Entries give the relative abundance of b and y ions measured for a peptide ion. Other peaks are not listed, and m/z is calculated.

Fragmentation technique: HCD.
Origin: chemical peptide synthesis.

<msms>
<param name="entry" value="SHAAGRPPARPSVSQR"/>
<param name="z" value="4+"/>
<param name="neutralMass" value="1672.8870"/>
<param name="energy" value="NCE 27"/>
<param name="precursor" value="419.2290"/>
<mz_values>175.119 195.608 225.098 290.651 296.135 334.518 337.185 365.540 390.210 415.236 436.581 460.260 483.939 499.281 529.626 547.807 673.363</mz_values>
<intensity_values>2 1 23 5 3 1 1 1 2 3 1 15 100 2 2 10 2</intensity_values>
<assignment>"y1" "y3(2+)" "b2" "b6(2+)" "b3" "b10(3+)" "y6(2+)" "y10(3+)" "y3" "y7(2+)" "y12(3+)" "y13(3+)" "y14(3+)" "y9(2+)" "y15(3+)" "y10(2+)" "y6"</assignment>
</msms>

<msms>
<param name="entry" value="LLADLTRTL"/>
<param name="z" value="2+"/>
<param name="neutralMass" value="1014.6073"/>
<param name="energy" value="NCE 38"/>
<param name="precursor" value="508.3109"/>
<mz_values>132.102 227.175 233.150 298.213 389.251 413.239 490.298 603.382 718.409 789.446 884.520 902.531</mz_values>
<intensity_values>2 22 2 2 4 2 16 48 31 100 1 19</intensity_values>
<assignment>"y1" "b2" "y2" "b3" "y3" "b4" "y4" "y5" "y6" "y7" "b8" "y8"</assignment>
</msms>

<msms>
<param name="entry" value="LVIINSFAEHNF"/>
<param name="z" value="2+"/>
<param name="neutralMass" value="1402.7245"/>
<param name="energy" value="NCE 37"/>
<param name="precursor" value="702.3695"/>
<mz_values>166.086 213.160 280.129 326.244 417.188 439.328 546.231 617.268 764.336 851.368 965.411 1078.495 1191.579</mz_values>
<intensity_values>6 100 10 21 42 1 8 12 6 7 13 8 4</intensity_values>
<assignment>"y1" "b2" "y2" "b3" "y3" "b4" "y4" "y5" "y6" "y7" "y8" "y9" "y10"</assignment>
</msms>

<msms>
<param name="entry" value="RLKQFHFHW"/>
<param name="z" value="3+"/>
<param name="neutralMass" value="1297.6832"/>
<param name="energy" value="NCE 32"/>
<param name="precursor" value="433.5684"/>
<mz_values>205.097 270.192 313.645 342.156 398.287 405.740 479.275 489.224 526.346 547.804 626.283 673.414 773.352 810.473 957.542</mz_values>
<intensity_values>98 24 12 64 65 100 52 24 32 96 19 13 12 29 23</intensity_values>
<assignment>"y1" "b2" "y4(2+)" "y2" "b3" "b6(2+)" "b7(2+)" "y3" "b4" "b8(2+)" "y4" "b5" "y5" "b6" "b7"</assignment>
</msms>

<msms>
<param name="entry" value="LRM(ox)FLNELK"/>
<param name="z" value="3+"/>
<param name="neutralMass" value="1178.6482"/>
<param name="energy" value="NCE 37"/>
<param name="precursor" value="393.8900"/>
<mz_values>135.600 147.113 195.123 209.118 260.197 270.192 382.221 389.239 417.228 503.282 564.296 616.366 677.380 763.435</mz_values>
<intensity_values>2 80 3 35 84 91 5 13 100 43 63 6 3 1</intensity_values>
<assignment>"b2(2+)" "y1" "y3(2+)" "b3(2+)" "y2" "b2" "y6(2+)" "y3" "b3" "y4" "b4" "y5" "b5" "y6"</assignment>
</msms>

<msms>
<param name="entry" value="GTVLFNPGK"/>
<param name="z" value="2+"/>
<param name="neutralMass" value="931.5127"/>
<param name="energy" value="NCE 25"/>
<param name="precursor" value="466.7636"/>
<mz_values>147.113 159.076 204.134 258.145 281.653 301.187 338.195 371.229 387.729 415.230 438.253 518.297 562.298 632.340 675.382 774.451</mz_values>
<intensity_values>2 17 2 23 1 40 3 7 15 18 1 1 98 1 100 37</intensity_values>
<assignment>"y1" "b2" "y2" "b3" "y5(2+)" "y3" "y6(2+)" "b4" "y7(2+)" "y4" "y8(2+)" "b5" "y5" "b6" "y6" "y7"</assignment>
</msms>

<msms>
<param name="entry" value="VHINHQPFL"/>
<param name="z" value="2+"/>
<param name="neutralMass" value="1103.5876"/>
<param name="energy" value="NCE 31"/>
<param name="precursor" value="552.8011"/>
<mz_values>132.102 237.135 279.170 350.219 365.193 376.223 413.720 464.262 487.254 503.267 504.282 601.320 729.379 868.468</mz_values>
<intensity_values>6 76 26 17 100 56 23 9 24 15 6 25 71 15</intensity_values>
<assignment>"y1" "b2" "y2" "b3" "b6(2+)" "y3" "b7(2+)" "b4" "b8(2+)" "y8(2+)" "y4" "b5" "b6" "y7"</assignment>
</msms>